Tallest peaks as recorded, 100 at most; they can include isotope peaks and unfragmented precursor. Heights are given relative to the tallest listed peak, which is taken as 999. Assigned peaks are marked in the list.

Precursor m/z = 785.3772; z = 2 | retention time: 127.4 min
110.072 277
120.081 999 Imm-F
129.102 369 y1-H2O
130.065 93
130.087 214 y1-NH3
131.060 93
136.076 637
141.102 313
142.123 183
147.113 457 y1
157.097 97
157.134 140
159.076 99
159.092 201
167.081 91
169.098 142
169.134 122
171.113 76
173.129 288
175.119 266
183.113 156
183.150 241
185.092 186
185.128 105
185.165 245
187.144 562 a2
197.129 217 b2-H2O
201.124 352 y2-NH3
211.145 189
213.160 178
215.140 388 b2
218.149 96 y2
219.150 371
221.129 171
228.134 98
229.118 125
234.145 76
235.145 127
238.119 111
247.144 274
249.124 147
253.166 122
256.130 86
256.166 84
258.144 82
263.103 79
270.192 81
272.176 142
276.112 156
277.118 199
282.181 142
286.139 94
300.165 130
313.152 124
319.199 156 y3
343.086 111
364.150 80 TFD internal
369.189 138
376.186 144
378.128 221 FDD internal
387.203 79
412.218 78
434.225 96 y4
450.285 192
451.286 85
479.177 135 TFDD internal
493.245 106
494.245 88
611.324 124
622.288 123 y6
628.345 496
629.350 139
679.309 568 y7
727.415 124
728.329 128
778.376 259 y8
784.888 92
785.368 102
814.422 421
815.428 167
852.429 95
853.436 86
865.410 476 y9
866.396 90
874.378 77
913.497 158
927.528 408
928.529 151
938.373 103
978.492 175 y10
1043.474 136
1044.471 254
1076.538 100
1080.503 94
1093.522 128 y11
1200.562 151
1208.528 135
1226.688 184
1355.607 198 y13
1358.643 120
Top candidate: ITFDDLSVGGMDTAK, near certain
Theoretical neutral mass: 1568.7392 Da; Bonds covered: 11 of 14; Protein: UDP-Glucose Glycoprotein glucosylTransferase (uggt-1, Q9GPA0); Organism: Caenorhabditis elegans; Observed mass: 1568.740 Da; Order not shown by the fragments: I1-T2, F3-D4, G10-M11

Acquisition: Species in the dataset: Caenorhabditis elegans and Homo sapiens. The peptides result from digestion with trypsin. Spectra were acquired by HCD fragmentation; the instrument was Q Exactive HF.